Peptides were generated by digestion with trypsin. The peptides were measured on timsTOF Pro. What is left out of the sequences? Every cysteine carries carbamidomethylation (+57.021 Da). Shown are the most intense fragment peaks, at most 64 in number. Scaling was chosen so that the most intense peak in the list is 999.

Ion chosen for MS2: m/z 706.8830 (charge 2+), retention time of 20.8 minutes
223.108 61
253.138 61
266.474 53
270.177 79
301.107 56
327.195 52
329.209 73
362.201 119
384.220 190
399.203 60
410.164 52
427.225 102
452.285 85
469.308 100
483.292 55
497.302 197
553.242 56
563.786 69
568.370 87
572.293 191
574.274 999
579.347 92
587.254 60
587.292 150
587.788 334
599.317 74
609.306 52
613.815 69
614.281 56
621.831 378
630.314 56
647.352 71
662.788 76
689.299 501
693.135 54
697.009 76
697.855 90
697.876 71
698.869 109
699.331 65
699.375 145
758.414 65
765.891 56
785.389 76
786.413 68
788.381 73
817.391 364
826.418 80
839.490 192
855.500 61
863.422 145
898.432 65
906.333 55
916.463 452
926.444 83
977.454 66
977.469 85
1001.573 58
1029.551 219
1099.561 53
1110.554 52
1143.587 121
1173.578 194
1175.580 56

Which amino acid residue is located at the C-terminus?
Residue: lysine (K).

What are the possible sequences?
GIVNIVKDPDASGK [almost certain, 99%]

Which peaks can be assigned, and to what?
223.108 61 n/a
253.138 61 n/a
266.474 53 n/a
270.177 79 b3
301.107 56 n/a
327.195 52 n/a
329.209 73 n/a
362.201 119 y4
384.220 190 b4
399.203 60 n/a
410.164 52 n/a
427.225 102 n/a
452.285 85 n/a
469.308 100 a5
483.292 55 n/a
497.302 197 b5
553.242 56 n/a
563.786 69 y11-NH3++
568.370 87 n/a
572.293 191 y11++
574.274 999 y6
579.347 92 b6-NH3
587.254 60 n/a
587.292 150 n/a
587.788 334 n/a
599.317 74 n/a
609.306 52 n/a
613.815 69 n/a
614.281 56 n/a
621.831 378 y12++
630.314 56 n/a
647.352 71 n/a
662.788 76 n/a
689.299 501 y7
693.135 54 n/a
697.009 76 n/a
697.855 90 n/a
697.876 71 parent-H2O++
698.869 109 n/a
699.331 65 n/a
699.375 145 n/a
758.414 65 n/a
765.891 56 n/a
785.389 76 n/a
786.413 68 n/a
788.381 73 n/a
817.391 364 y8
826.418 80 n/a
839.490 192 b8
855.500 61 n/a
863.422 145 n/a
898.432 65 n/a
906.333 55 n/a
916.463 452 y9
926.444 83 n/a
977.454 66 n/a
977.469 85 n/a
1001.573 58 n/a
1029.551 219 y10
1099.561 53 n/a
1110.554 52 n/a
1143.587 121 y11
1173.578 194 n/a
1175.580 56 n/a
Likely interfering peptide: LKPVNSEEMVLR (2+, m/z 707.88): 647.352 [y5], 863.422 [y7], 977.454 [y8], 1173.578 [y10]